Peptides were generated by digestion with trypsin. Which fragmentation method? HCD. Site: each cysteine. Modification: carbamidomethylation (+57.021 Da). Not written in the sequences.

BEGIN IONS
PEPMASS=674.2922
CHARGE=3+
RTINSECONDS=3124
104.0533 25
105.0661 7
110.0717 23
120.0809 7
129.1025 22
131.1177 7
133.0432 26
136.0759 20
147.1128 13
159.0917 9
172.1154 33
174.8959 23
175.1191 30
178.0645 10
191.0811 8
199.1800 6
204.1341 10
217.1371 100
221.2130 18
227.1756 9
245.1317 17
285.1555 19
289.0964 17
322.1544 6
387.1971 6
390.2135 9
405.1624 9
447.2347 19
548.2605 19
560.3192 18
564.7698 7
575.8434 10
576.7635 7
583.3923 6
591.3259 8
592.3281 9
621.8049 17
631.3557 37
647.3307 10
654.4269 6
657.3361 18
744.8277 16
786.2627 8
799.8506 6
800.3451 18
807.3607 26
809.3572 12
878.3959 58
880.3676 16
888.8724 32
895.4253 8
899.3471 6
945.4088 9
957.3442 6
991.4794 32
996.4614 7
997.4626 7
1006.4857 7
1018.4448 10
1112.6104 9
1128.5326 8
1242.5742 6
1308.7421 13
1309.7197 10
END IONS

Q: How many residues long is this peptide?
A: Length: 16 residues.

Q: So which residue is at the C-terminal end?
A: Arginine, written R.

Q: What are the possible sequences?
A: MLCQMDNHLACVNCVR, near certain

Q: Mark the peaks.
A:
175.12: y1
548.26: y4
647.33: y5
807.36: y6
878.40: y7
991.48: y8
1128.53: y9
564.77: y9(2+)
1242.57: y10
744.83: y12(2+)
888.87: y14(2+)
945.41: y15(2+)
245.13: b2
405.16: b3
799.85: y13-18(2+)
800.35: y13-17(2+)
880.37: y14-17(2+)
217.14: a2
289.10: int(CQ)
104.05: immonium M
110.07: immonium H
133.04: immonium C(cam)

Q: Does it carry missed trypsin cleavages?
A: Missed sites: 0.

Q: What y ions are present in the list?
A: y1, y4, y5, y6, y7, y8, y9, y10, y12, y14 and y15.